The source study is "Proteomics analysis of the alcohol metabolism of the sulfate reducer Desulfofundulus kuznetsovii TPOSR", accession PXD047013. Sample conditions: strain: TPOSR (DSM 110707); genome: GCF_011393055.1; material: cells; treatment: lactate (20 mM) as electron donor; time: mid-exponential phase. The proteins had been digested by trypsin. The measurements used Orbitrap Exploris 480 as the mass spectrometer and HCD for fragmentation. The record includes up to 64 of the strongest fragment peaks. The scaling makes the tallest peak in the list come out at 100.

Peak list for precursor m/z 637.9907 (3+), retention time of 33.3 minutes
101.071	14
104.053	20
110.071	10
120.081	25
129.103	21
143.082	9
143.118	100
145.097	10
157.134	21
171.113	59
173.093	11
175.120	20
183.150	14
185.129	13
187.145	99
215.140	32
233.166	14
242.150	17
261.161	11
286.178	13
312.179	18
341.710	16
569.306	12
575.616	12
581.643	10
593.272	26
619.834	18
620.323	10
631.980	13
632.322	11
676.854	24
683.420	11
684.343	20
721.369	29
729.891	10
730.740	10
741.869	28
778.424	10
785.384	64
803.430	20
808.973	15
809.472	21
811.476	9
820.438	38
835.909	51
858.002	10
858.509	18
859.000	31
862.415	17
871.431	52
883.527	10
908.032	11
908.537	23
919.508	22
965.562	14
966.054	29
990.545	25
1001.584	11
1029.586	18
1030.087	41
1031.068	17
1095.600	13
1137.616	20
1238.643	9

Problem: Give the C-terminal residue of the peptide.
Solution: R, arginine.

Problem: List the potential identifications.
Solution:
1) GLATSDETFAVVKAMSER	high

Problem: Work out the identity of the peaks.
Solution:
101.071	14 none
104.053	20 immonium M
110.071	10 none
120.081	25 immonium F
129.103	21 none
143.082	9 none
143.118	100 a2
145.097	10 int AT-CO
157.134	21 int LA-CO
171.113	59 b2
173.093	11 int AT
175.120	20 y1
183.150	14 none
185.129	13 int LA
187.145	99 none
215.140	32 none
233.166	14 none
242.150	17 b3
261.161	11 none
286.178	13 int LAT
312.179	18 none
341.710	16 none
569.306	12 y10(2+)
575.616	12 none
581.643	10 none
593.272	26 y5
619.834	18 y11(2+)
620.323	10 none
631.980	13 p-H2O(3+)
632.322	11 p-NH3(3+)
676.854	24 none
683.420	11 none
684.343	20 none
721.369	29 y6
729.891	10 none
730.740	10 none
741.869	28 y13(2+)
778.424	10 none
785.384	64 y14(2+)
803.430	20 none
808.973	15 none
809.472	21 none
811.476	9 none
820.438	38 y7
835.909	51 y15(2+)
858.002	10 none
858.509	18 none
859.000	31 none
862.415	17 y16-H2O(2+)
871.431	52 y16(2+)
883.527	10 none
908.032	11 none
908.537	23 none
919.508	22 y8
965.562	14 none
966.054	29 none
990.545	25 y9
1001.584	11 none
1029.586	18 none
1030.087	41 none
1031.068	17 none
1095.600	13 none
1137.616	20 y10
1238.643	9 none

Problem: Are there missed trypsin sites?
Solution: The sequence shows 1: after K13.

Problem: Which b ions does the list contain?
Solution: b2 and b3.

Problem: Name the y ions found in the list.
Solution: y1, y5, y6, y7, y8, y9, y10, y11, y13, y14, y15 and y16.

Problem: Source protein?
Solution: 3-hydroxybutyryl-CoA dehydrogenase (SAMN02745219_02856, A0A1M6KEN2, Desulfofundulus thermosubterraneus), residues 156 to 173.